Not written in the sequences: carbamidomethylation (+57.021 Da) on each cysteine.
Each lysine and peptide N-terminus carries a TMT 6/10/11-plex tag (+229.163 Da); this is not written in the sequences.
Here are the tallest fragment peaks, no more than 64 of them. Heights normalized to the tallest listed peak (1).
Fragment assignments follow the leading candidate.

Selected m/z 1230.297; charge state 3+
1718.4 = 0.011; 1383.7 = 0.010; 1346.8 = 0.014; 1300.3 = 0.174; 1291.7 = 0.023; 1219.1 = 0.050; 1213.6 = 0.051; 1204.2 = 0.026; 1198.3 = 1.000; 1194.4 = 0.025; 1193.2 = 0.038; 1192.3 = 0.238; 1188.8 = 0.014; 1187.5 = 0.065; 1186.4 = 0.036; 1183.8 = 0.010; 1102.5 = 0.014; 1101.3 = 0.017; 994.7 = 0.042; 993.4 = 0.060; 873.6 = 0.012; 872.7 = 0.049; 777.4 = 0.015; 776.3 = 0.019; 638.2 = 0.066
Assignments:
638.2  y9(2+)
993.4  b8-98
Sequence: PGPTQTLS[+79.9663]PNGENNNDIIQDNGTIIPFRK
Probability correct: 0.70
Next best: PGPT[+79.9663]QTLSPNGENNNDIIQDNGTIIPFRK, probability 0.10; PGPTQT[+79.9663]LSPNGENNNDIIQDNGTIIPFRK, probability 0.10
Too few site-determining ions to place the modification firmly.
Protein match: Microtubule-associated protein RP/EB family member 2 (Mapre2, Q8R001) | Protein positions: 2-30 | Taxon: Mus musculus | Observed mass: 3687.869 Da

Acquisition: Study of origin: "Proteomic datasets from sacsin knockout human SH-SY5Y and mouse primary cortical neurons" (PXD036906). The sample was obtained from Mus musculus. enzyme=trypsin. Method used for fragmentation: CID. Fragments were measured at unit resolution, so match them within 0.5 m/z.